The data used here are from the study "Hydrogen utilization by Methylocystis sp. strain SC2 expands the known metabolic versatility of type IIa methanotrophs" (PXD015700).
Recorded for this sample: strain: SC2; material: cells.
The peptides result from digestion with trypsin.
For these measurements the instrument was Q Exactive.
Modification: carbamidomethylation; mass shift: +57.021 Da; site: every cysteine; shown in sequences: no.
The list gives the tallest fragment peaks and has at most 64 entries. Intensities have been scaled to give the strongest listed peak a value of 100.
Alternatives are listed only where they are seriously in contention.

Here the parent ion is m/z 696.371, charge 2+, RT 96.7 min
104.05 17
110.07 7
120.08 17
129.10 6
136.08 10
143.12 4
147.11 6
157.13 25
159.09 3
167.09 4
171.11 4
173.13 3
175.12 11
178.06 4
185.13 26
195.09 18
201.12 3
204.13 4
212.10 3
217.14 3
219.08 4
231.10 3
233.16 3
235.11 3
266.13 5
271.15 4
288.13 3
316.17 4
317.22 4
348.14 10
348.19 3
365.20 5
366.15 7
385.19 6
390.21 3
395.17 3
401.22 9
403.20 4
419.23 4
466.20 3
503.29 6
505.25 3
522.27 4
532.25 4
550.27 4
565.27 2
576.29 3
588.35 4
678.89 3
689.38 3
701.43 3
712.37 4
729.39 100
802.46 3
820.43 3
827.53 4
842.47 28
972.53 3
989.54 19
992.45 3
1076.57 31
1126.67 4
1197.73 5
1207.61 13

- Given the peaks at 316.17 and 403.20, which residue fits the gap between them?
  Gap 87.03: serine (S), residue mass 87.03.

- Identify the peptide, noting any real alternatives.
  ALMSFLPELSQR, high, 99%

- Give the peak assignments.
  y1 at 175.12, y3 at 390.21, y4 at 503.29, y6 at 729.39, y6++ at 365.20, y7 at 842.47, y8 at 989.54, y9 at 1076.57, y10 at 1207.61, b2 at 185.13, b3 at 316.17, b4 at 403.20, b5 at 550.27, y6-NH3 at 712.37, b4-H2O at 385.19, a2 at 157.13, a5 at 522.27, int LS-CO at 173.13, int LS at 201.12, int MS at 219.08, int SF at 235.11, int MSF-H2O at 348.14, int SFL at 348.19, int MSF at 366.15, imm(M) at 104.05, imm(F) at 120.08

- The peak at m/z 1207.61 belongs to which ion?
  m/z 1207.61, ion y10, the last 10 residues (MSFLPELSQR), charge 1+.

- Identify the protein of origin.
  Circularly permuted type 2 ATP-grasp protein (F7D13_13610, A0ABX6EMB2, Methylocystis rosea), residues 333 to 344 (other genes whose proteins hold it: 1).

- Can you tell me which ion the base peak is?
  It is y6 at m/z 729.39: the last 6 residues (PELSQR), charge 1+.

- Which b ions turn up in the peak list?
  b2, b3, b4 and b5.